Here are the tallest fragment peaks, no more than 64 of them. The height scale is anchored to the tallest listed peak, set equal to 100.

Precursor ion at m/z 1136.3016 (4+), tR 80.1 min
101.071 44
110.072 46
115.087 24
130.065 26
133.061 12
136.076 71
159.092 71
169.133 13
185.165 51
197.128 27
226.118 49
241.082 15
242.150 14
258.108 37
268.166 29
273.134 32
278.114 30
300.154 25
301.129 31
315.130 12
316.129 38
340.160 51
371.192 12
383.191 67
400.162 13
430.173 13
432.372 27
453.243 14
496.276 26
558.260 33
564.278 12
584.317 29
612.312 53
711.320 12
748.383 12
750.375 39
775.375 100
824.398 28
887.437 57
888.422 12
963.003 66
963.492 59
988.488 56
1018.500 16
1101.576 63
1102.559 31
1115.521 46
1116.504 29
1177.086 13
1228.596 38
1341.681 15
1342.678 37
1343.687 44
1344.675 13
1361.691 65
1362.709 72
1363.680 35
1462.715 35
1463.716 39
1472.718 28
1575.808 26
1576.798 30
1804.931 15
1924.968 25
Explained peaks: 101.071 imm Q, 110.072 imm H, 136.076 imm Y, 159.092 imm W, 185.165 a2+, 226.118 int QP, 242.150 int LQ, 258.108 int QE, 273.134 int HY-CO, 278.114 int YN, 300.154 int LAD, 301.129 int HY, 315.130 int ADQ, 316.129 int WE, 340.160 int PQN, 371.192 int LQE, 400.162 int DFH, 430.173 int NWE, 453.243 int PQNL, 558.260 b9++, 584.317 a5+, 612.312 b5+, 750.375 y6+, 775.375 b6+, 887.437 y7+, 963.003 y16++, 988.488 y8+, 1018.500 y17-NH3++, 1101.576 y9+, 1115.521 b9+, 1228.596 b10+, 1341.681 b11+, 1343.687 y11+, 1463.716 y24-H2O++, 1472.718 y12+, 1924.968 y16+
Interpretation: VIDFHYPNELLQEYNWELADQPQNLEEILTHC(+57.02)QTTLK
Match probability: 0.90
Chemical formula: C204H305N51O65S
Calculated mass: 4541.1849 Da
Explained intensity: 64%
Order taken from the database: V1-H5, P7-E9, Q12-Q21, P22-L25, E27-I28, C32-K37

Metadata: The material is from Mus musculus. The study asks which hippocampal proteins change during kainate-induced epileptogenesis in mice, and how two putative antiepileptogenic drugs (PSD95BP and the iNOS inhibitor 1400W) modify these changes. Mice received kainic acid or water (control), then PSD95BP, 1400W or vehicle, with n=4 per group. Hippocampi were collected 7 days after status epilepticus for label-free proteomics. Experimental condition: strain: C57BL/6J; material: hippocampus; time: 7 days after status epilepticus induction. Digestion: trypsin. Which instrument? Q Exactive.